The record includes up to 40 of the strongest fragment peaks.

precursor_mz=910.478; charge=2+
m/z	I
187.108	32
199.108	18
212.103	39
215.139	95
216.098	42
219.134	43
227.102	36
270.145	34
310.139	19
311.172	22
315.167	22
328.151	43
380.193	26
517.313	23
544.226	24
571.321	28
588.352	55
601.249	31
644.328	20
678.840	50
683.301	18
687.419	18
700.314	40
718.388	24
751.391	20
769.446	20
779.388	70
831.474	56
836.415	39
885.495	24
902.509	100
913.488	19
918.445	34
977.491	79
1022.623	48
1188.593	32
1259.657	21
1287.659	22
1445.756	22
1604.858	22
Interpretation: TNVKQFIAPETSEGVSL
ID confidence: 0.99
Alternative assignments: nothing close
Mods: none; Calculated mass: 1818.9363 Da; Matched intensity: 38%; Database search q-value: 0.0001; Protein match: D-glucuronyl C5-epimerase (Glce, Q9EPS3); Location: 269-285; Organism: Mus musculus; Residues the ladder does not order: T1-N2, K4-Q5, P9-V15, S16-L17
Ions assigned:
* 219.134 = y2
* 918.445 = y9
* 1604.858 = y15
* 216.098 = b2
* 315.167 = b3
* 571.321 = b5
* 718.388 = b6
* 831.474 = b7
* 902.509 = b8
* 836.415 = b16-17^2
* 310.139 = int(PET-18)
* 328.151 = int(PET)
* 517.313 = int(KQFI)
* 544.226 = int(PETSE)
* 601.249 = int(PETSEG)

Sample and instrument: The spectra come from peptides that were not subjected to protease digestion. The mass spectrometer was Q Exactive.